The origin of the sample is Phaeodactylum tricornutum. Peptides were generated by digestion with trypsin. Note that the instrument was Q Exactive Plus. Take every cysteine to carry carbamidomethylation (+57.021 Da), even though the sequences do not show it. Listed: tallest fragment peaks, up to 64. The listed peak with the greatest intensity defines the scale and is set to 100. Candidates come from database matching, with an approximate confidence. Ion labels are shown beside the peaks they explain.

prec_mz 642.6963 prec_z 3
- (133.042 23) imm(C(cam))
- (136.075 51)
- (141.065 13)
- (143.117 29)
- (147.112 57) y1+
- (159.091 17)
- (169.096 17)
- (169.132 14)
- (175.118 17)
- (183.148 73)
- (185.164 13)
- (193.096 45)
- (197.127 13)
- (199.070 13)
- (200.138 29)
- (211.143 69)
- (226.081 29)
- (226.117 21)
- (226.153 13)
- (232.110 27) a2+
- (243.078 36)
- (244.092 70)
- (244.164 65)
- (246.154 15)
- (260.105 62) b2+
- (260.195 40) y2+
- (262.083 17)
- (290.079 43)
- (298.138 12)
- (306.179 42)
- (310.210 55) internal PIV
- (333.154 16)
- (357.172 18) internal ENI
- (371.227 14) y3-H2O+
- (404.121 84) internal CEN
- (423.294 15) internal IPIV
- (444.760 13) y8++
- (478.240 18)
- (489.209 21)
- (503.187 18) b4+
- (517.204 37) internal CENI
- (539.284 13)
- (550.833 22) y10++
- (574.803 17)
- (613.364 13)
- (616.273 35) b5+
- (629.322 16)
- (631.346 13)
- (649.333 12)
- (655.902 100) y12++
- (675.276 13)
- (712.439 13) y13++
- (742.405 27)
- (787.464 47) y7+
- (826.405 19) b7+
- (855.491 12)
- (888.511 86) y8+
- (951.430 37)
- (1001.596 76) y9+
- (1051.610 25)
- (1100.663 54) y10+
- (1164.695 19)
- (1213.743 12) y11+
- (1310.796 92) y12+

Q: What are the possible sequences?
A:
1. VCENIPIVLTGNKVEIK | very high, 99%

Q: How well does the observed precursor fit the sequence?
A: Theoretical m/z 642.6958; mass error +0.8 ppm.